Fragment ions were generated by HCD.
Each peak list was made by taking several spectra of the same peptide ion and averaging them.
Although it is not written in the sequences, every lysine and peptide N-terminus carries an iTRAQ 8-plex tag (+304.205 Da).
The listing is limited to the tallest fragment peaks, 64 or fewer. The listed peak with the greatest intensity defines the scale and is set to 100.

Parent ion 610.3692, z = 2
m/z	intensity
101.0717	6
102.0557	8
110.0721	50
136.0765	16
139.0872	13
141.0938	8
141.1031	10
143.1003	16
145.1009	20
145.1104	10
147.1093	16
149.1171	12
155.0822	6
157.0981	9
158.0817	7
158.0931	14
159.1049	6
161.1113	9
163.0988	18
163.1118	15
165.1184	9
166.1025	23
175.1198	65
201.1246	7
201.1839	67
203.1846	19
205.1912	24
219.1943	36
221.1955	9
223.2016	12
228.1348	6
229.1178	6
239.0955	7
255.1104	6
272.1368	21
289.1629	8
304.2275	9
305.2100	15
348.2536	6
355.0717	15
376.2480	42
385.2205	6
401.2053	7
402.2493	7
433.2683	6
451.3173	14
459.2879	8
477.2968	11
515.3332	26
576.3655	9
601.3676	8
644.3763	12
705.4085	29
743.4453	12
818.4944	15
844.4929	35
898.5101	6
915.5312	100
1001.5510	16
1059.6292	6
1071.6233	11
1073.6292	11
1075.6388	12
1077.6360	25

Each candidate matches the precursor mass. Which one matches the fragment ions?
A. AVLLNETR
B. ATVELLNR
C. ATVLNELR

Answer: B

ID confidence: high, 99%
Peak annotations:
* 175.12 = y1
* 376.25 = b1
* 844.49 = y7
* 705.41 = b4
* 515.33 = y4
* 272.14 = y2-NH3
* 818.49 = b5
* 305.21 = intact tag
* 158.09 = y1-NH3
* 644.38 = y5
* 743.45 = y6
* 477.30 = b2
* 576.37 = b3
* 459.29 = b2-H2O
* 289.16 = y2
* 102.06 = immonium E
* 601.37 = p-H2O 2+
* 402.25 = y3
* 385.22 = y3-NH3
* 348.25 = a1